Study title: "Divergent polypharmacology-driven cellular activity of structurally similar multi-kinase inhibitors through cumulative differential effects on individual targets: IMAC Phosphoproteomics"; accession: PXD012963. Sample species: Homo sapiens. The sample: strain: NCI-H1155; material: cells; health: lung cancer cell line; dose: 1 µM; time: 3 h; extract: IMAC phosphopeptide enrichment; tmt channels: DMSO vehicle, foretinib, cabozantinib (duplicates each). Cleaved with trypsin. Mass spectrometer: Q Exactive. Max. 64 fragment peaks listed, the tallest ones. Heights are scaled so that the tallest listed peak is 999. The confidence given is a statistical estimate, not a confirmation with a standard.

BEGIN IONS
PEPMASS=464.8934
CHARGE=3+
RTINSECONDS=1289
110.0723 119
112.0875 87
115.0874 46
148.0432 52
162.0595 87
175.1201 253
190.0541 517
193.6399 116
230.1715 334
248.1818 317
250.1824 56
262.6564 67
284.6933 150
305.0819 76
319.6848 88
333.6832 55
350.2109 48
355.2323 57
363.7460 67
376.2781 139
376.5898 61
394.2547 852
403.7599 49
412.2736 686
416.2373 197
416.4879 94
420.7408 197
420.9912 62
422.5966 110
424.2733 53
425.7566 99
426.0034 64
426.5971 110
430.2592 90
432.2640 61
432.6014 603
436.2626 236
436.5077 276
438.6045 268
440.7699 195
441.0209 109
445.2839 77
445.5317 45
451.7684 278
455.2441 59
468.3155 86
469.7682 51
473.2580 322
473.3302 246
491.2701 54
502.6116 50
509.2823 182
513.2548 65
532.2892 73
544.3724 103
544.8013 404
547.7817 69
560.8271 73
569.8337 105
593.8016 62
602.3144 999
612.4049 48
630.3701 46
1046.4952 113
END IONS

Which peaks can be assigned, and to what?
* 112.0875 = imm. R-NH3
* 162.0595 = a1
* 190.0541 = b1
* 230.1715 = whole tag
* 305.0819 = b2
* 376.2781 = y1
* 394.2547 = y5++
* 451.7684 = y6++
* 473.3302 = y2
* 509.2823 = y7++
* 544.3724 = y3
* 544.8013 = y8++
* 593.8016 = y9-NH3++
* 602.3144 = y9++

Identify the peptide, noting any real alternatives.
(+42.01)-M(+15.99)DADDSRAPK(+229.16)
Est. probability: 0.99
Not ruled out: none

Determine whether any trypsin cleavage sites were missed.
1 missed, following R7.

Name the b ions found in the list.
b1 and b2.

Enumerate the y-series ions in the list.
y1, y2, y3, y5, y6, y7, y8 and y9.

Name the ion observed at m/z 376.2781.
mz=376.2781; ion=y1; description=the last residue (K), charge 1+